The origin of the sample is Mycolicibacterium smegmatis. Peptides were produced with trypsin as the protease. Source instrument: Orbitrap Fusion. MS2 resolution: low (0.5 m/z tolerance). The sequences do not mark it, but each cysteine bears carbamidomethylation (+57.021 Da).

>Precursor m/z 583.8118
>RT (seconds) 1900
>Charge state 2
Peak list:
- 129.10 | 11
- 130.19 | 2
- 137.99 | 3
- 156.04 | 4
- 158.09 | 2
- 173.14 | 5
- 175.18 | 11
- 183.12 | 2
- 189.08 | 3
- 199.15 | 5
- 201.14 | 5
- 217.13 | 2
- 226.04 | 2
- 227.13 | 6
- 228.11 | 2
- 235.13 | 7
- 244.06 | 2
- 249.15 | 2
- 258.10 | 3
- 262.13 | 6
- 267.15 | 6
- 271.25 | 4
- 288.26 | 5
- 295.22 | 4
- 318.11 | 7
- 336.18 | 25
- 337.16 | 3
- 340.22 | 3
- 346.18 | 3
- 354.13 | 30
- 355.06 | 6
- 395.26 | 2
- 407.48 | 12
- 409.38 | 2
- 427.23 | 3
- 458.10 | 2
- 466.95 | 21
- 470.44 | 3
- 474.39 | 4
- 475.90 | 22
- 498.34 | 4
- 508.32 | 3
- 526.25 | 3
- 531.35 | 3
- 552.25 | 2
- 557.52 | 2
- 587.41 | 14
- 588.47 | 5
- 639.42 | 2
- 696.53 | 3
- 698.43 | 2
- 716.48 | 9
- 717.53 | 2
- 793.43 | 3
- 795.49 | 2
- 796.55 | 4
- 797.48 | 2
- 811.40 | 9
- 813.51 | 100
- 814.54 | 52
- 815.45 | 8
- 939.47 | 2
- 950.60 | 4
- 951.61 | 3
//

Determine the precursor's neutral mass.
1165.609 Da, where the mass equals 2 times (m/z − 1.00728).

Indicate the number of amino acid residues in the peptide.
It has 10 residues.

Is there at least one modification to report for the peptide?
Modifications to report: none.

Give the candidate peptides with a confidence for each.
{"SEHPELSVIR": "firm, 99%"}

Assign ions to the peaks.
158.09 is y1-NH3; 175.18 is y1; 189.08 is a2; 199.15 is b2-H2O; 217.13 is b2; 271.25 is y2-NH3; 288.26 is y2; 336.18 is b3-H2O; 354.13 is b3; 355.06 is b3 M+1; 407.48 is y7++; 466.95 is y8-H2O++; 474.39 is y4; 475.90 is y8++; 552.25 is a5; 587.41 is y5; 588.47 is y5 M+1; 698.43 is y6-H2O; 716.48 is y6; 717.53 is y6 M+1; 795.49 is y7-H2O; 796.55 is y7-NH3; 797.48 is y7-NH3 M+1; 813.51 is y7; 814.54 is y7 M+1; 950.60 is y8

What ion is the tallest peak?
The identity of the m/z 813.51 peak is y7: the last 7 residues (PELSVIR), charge 1+.